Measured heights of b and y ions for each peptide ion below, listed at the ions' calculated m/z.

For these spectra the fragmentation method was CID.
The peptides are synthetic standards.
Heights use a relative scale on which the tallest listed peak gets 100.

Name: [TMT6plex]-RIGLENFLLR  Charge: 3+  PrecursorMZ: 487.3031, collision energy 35
> 586.853 100 [b8²⁺]
> 643.395 54 [b9²⁺]
> 530.311 42 [b7²⁺]
> 399.755 29 [b5²⁺]
> 456.777 29 [b6²⁺]
> 662.398 26 [y5]
> 175.119 21 [y1]
> 481.277 18 [y8²⁺]
> 401.287 17 [y3]
> 548.355 15 [y4]
> 288.203 11 [y2]
> 386.271 7 [b1]
> 791.441 7 [y6]
> 335.234 4 [b4²⁺]
> 193.639 3 [b1²⁺]
> 278.692 3 [b3²⁺]
> 1172.699 3 [b8]
> 331.703 2 [y5²⁺]
> 396.224 2 [y6²⁺]
> 556.377 2 [b3]
> 961.547 2 [y8]
> 1059.615 2 [b7]
> 274.681 1 [y4²⁺]
> 452.766 1 [y7²⁺]
> 669.461 1 [b4]
> 798.503 1 [b5]
> 904.525 1 [y7]
> 912.546 1 [b6]
> 1074.631 1 [y9]

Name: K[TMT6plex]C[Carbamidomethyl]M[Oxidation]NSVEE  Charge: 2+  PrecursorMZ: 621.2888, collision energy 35
> 547.762 100 [b7²⁺]
> 965.475 67 [b6]
> 483.241 27 [b6²⁺]
> 866.406 12 [b5]
> 277.103 10 [y2]
> 433.707 8 [b5²⁺]
> 577.246 8 [y5]
> 779.374 8 [b4]
> 518.296 6 [b2]
> 376.171 4 [y3]
> 665.331 4 [b3]
> 724.282 4 [y6]
> 463.203 2 [y4]

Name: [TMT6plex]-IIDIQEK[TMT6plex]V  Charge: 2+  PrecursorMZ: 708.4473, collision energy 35
> 571.365 100 [b3]
> 649.908 91 [b7²⁺]
> 845.529 86 [y5]
> 1073.640 45 [y7]
> 343.254 34 [b1]
> 960.556 31 [y6]
> 475.344 29 [y2]
> 941.551 23 [b6]
> 732.445 18 [y4]
> 456.338 17 [b2]
> 684.449 16 [b4]
> 604.387 14 [y3]
> 812.508 10 [b5]
> 537.324 2 [y7²⁺]

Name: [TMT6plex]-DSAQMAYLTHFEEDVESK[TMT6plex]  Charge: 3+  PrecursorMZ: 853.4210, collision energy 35
> 934.422 100 [b14²⁺]
> 935.488 50 [y6]
> 1211.599 50 [y8]
> 833.402 45 [b6]
> 812.387 42 [b12²⁺]
> 1028.498 39 [y15²⁺]
> 1048.478 38 [b16²⁺]
> 674.833 35 [y9²⁺]
> 691.419 33 [y4]
> 1064.531 33 [y7]
> 863.430 30 [y12²⁺]
> 983.956 30 [b15²⁺]
> 747.866 29 [b11²⁺]
> 592.350 27 [y3]
> 806.446 27 [y5]
> 463.308 23 [y2]
> 606.303 23 [y8²⁺]
> 996.466 23 [b7]
> 1109.550 21 [b8]
> 1210.598 21 [b9]
> 631.325 17 [b4]
> 376.276 15 [y1]
> 725.357 14 [y10²⁺]
> 762.365 14 [b5]
> 876.909 12 [b13²⁺]
> 1091.994 8 [b17²⁺]
> 345.197 5 [b1]
> 503.266 5 [b3]
> 781.899 5 [y11²⁺]
> 1064.017 5 [y16²⁺]
> 1348.658 5 [y9]
> 1449.706 5 [y10]
> 432.229 3 [b2]
> 898.949 3 [y13²⁺]
> 1107.533 3 [y17²⁺]
> 1347.656 3 [b10]

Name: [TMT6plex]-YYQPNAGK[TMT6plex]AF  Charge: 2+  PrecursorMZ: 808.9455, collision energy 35
> 933.536 100 [y7]
> 684.355 70 [b3]
> 690.887 47 [b8²⁺]
> 726.406 34 [b9²⁺]
> 556.297 27 [b2]
> 1224.657 27 [y9]
> 393.234 22 [b1]
> 651.403 11 [y4]
> 1061.594 10 [y8]
> 722.440 8 [y5]
> 966.488 8 [b6]
> 895.451 6 [b5]
> 836.483 5 [y6]
> 594.381 3 [y3]
> 1023.510 3 [b7]
> 781.408 2 [b4]
> 467.271 1 [y7²⁺]

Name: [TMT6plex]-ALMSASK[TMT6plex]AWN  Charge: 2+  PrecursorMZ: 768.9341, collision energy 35
> 703.401 100 [b5]
> 609.868 78 [b8²⁺]
> 574.349 36 [b7²⁺]
> 414.291 22 [b2]
> 992.536 20 [y7]
> 545.332 19 [b3]
> 301.207 15 [b1]
> 1123.577 14 [y8]
> 632.364 11 [b4]
> 834.467 10 [y5]
> 1236.661 10 [y9]
> 747.435 8 [y4]
> 905.504 8 [y6]
> 790.433 5 [b6]
> 618.834 2 [y9²⁺]
> 1147.691 2 [b7]
> 1218.728 2 [b8]

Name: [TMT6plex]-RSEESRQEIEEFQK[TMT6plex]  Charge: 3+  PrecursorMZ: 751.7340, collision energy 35
> 731.389 100 [b4]
> 737.378 60 [b10²⁺]
> 761.907 58 [y10²⁺]
> 934.465 53 [y13²⁺]
> 651.403 46 [y3]
> 801.900 43 [b11²⁺]
> 616.315 41 [b8²⁺]
> 780.445 41 [y4]
> 826.428 38 [y11²⁺]
> 602.346 34 [b3]
> 1022.572 33 [y6]
> 939.463 25 [b13²⁺]
> 909.488 23 [y5]
> 376.276 22 [y1]
> 487.764 18 [b6²⁺]
> 504.334 17 [y2]
> 386.271 12 [b1]
> 672.857 12 [b9²⁺]
> 551.794 9 [b7²⁺]
> 718.391 9 [y9²⁺]
> 818.421 9 [b5]
> 875.434 9 [b12²⁺]
> 473.303 8 [b2]
> 1151.615 8 [y7]
> 1279.673 7 [y8]
> 890.949 5 [y12²⁺]
> 1344.707 4 [b9]
> 974.522 3 [b6]
> 301.677 2 [b3²⁺]
> 326.205 2 [y3²⁺]
> 455.248 2 [y5²⁺]
> 576.311 2 [y7²⁺]
> 1102.580 2 [b7]
> 366.198 1 [b4²⁺]
> 409.714 1 [b5²⁺]
> 511.790 1 [y6²⁺]
> 640.340 1 [y8²⁺]
> 1231.623 1 [b8]
> 1473.750 1 [b10]

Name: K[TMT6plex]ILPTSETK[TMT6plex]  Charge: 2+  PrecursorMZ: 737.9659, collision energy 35
> 584.433 100 [b3]
> 891.498 91 [y6]
> 693.398 78 [y4]
> 376.276 72 [y1]
> 606.366 47 [y3]
> 681.486 41 [b4]
> 471.349 38 [b2]
> 477.323 38 [y2]
> 1004.583 34 [y7]
> 550.332 31 [b8²⁺]
> 559.337 28 [y8²⁺]
> 1099.656 28 [b8]
> 998.608 19 [b7]
> 499.808 12 [b7²⁺]
> 794.446 12 [y5]
> 1117.667 12 [y8]
> 446.253 9 [y6²⁺]
> 502.795 9 [y7²⁺]
> 341.247 6 [b4²⁺]
> 397.727 6 [y5²⁺]
> 782.534 6 [b5]
> 869.566 6 [b6]
> 435.287 3 [b6²⁺]

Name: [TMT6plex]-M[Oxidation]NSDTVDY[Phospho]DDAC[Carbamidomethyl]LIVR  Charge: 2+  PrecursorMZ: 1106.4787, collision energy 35
> 731.423 100 [y6]
> 846.450 60 [y7]
> 1204.507 60 [y9]
> 1008.451 52 [b7]
> 1519.650 41 [y12]
> 1481.534 35 [b10]
> 693.307 29 [b4]
> 1366.507 24 [b9]
> 1418.602 23 [y11]
> 1319.534 20 [y10]
> 893.424 11 [b6]
> 660.386 9 [y5]
> 961.477 8 [y8]
> 500.355 7 [y4]
> 1835.752 6 [y15]
> 794.355 5 [b5]
> 1251.480 5 [b8]
> 1634.677 5 [y13]
> 1721.709 5 [y14]
> 377.206 4 [b1]
> 387.271 3 [y3]
> 491.249 3 [b2]
> 578.281 3 [b3]
> 918.380 3 [y15²⁺]
> 1552.571 3 [b11]
> 1938.770 3 [b14]
> 1712.602 2 [b12]
> 1825.686 2 [b13]
> 602.757 1 [y9²⁺]

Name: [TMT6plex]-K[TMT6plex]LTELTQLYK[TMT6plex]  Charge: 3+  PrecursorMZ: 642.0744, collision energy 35
> 539.339 100 [y2]
> 693.442 65 [b8²⁺]
> 572.871 60 [b6²⁺]
> 465.805 54 [b4²⁺]
> 376.276 39 [y1]
> 522.347 38 [b5²⁺]
> 652.423 37 [y3]
> 636.900 34 [b7²⁺]
> 774.974 22 [b9²⁺]
> 780.482 22 [y4]
> 881.529 19 [y5]
> 994.613 9 [y6]
> 401.284 6 [b3²⁺]
> 294.218 5 [b1²⁺]
> 350.760 5 [b2²⁺]
> 930.602 5 [b4]
> 1043.687 5 [b5]
> 1144.734 5 [b6]
> 587.428 3 [b1]
> 612.855 3 [y8²⁺]
> 801.560 3 [b3]
> 270.173 2 [y2²⁺]
> 441.268 2 [y5²⁺]
> 700.512 2 [b2]
> 1123.656 2 [y7]
> 1272.793 2 [b7]

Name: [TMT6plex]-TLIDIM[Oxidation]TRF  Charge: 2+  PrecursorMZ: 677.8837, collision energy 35
> 672.413 100 [b4]
> 683.354 100 [y5]
> 595.344 67 [b8²⁺]
> 557.386 50 [b3]
> 331.218 33 [b1]
> 444.302 33 [b2]
> 785.497 33 [b5]
> 1024.550 17 [y8]

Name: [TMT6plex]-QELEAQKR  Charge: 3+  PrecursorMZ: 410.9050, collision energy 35
> 487.271 100 [b2]
> 431.272 50 [y3]
> 502.310 46 [y4]
> 631.352 35 [y5]
> 372.722 29 [y6²⁺]
> 600.355 29 [b3]
> 251.658 26 [y4²⁺]
> 729.398 24 [b4]
> 303.214 23 [y2]
> 175.119 18 [y1]
> 358.229 17 [b1]
> 316.180 8 [y5²⁺]
> 528.798 7 [b7²⁺]
> 437.243 4 [y7²⁺]
> 216.140 3 [y3²⁺]
> 800.435 2 [b5]
> 928.494 2 [b6]

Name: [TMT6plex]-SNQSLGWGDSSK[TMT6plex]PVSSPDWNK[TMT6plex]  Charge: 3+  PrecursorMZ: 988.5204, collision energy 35
> 676.398 100 [y3]
> 1174.569 89 [b9]
> 895.496 88 [y12²⁺]
> 1258.663 73 [y9]
> 853.449 58 [b12²⁺]
> 888.478 55 [y5]
> 951.510 47 [b14²⁺]
> 953.010 39 [y13²⁺]
> 1062.542 30 [y7]
> 376.276 28 [y1]
> 816.441 28 [b6]
> 759.420 26 [b5]
> 1059.542 24 [b8]
> 1294.643 22 [b20²⁺]
> 975.510 20 [y6]
> 646.336 18 [b4]
> 559.304 15 [b3]
> 1002.521 15 [b7]
> 1103.071 15 [y16²⁺]
> 901.976 12 [b13²⁺]
> 1038.542 12 [b16²⁺]
> 1074.560 12 [y15²⁺]
> 490.319 11 [y2]
> 1159.613 9 [y17²⁺]
> 1203.129 9 [y18²⁺]
> 531.775 8 [y7²⁺]
> 1144.582 8 [b18²⁺]
> 1261.601 8 [b10]
> 1348.633 8 [b11]
> 1705.891 8 [b12]
> 629.835 7 [y9²⁺]
> 851.980 7 [y11²⁺]
> 1161.610 7 [y8]
> 431.245 5 [b2]
> 488.258 5 [y6²⁺]
> 1087.068 5 [b17²⁺]
> 1237.621 5 [b19²⁺]
> 1324.179 5 [y20²⁺]
> 317.202 4 [b1]
> 995.026 4 [b15²⁺]
> 1267.158 4 [y19²⁺]
> 1802.944 4 [b13]
> 444.742 3 [y5²⁺]
> 808.464 3 [y10²⁺]
> 981.520 3 [y14²⁺]
> 1615.921 3 [y10]
> 1789.985 3 [y12]
> 1702.953 1 [y11]
> 1902.012 1 [b14]

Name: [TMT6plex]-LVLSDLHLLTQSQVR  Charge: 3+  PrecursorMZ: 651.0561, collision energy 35
> 560.850 100 [b8²⁺]
> 757.466 97 [b5]
> 504.308 91 [b7²⁺]
> 831.468 75 [y7]
> 597.851 62 [y10²⁺]
> 718.384 54 [y6]
> 617.337 49 [y5]
> 870.550 49 [b6]
> 944.552 46 [y8]
> 541.309 23 [y9²⁺]
> 489.278 16 [y4]
> 667.916 9 [b10²⁺]
> 642.439 8 [b4]
> 731.945 8 [b11²⁺]
> 889.025 8 [b14²⁺]
> 555.407 7 [b3]
> 343.254 5 [b1]
> 839.490 5 [b13²⁺]
> 775.461 4 [b12²⁺]
> 442.323 3 [b2]
> 1007.609 3 [b7]
> 274.187 2 [y2]
> 402.246 2 [y3]
> 472.780 2 [y8²⁺]
> 698.881 2 [y12²⁺]
> 804.957 2 [y14²⁺]
> 1081.611 2 [y9]